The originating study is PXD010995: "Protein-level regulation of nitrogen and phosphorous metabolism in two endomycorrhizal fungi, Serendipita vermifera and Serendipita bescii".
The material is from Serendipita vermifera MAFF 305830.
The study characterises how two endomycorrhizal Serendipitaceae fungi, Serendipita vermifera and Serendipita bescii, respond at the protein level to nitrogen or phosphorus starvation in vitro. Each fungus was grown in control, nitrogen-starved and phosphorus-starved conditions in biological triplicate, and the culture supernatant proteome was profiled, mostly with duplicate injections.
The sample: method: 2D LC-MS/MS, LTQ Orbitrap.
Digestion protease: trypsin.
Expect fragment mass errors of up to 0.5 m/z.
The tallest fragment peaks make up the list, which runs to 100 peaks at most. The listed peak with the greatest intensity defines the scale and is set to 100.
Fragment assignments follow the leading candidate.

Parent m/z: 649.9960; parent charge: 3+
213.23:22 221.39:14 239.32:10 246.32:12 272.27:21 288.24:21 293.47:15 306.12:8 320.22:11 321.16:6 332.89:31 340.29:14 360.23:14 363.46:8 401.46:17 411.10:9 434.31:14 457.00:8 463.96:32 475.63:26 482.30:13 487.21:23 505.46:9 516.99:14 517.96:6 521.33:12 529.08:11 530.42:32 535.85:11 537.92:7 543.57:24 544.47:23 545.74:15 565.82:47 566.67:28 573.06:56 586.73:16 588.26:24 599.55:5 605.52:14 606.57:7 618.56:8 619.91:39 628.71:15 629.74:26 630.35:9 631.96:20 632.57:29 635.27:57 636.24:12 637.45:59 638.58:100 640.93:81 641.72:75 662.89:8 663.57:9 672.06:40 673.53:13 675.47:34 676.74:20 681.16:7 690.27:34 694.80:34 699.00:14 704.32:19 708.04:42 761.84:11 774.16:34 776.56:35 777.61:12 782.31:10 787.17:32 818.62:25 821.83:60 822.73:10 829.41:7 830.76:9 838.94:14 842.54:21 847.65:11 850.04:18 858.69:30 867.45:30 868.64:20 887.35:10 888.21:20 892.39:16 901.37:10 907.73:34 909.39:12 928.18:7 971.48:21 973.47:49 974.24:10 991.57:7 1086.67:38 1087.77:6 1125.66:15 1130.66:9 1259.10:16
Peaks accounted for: [(288.24, "y2 +LR"), (588.26, "y5 +AND"), (675.47, "y6 +S"), (776.56, "y7 +T"), (847.65, "y8 +A"), (1130.66, "y11 +PAD"), (565.82, "y11 2+"), (838.94, "y16 2+"), (867.45, "y17 2+ +G"), (272.27, "b3 +TIG"), (543.57, "b6 +LSA"), (690.27, "b7 +F"), (818.62, "b8 +Q"), (637.45, "b13 2+"), (681.16, "b14 2+ +S"), (829.41, "y8-H2O"), (672.06, "b14-H2O 2+"), (777.61, "y7 isotope")]
ID: TIGLSAFQPADATSANDLR (almost certain, 99%)
Monoisotopic mass: 1946.9698 Da | Precursor error: -1.8 ppm | Bonds covered: 10 of 18 | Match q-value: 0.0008 | Protein: Uncharacterized protein (M408DRAFT_308414, A0A0C2WQJ8) | Residues: 449-467 | Measured neutral mass: 1946.966 Da | Residues whose order the peaks leave open: T1-I2, L4-A6, P9-D11, A15-D17, L18-R19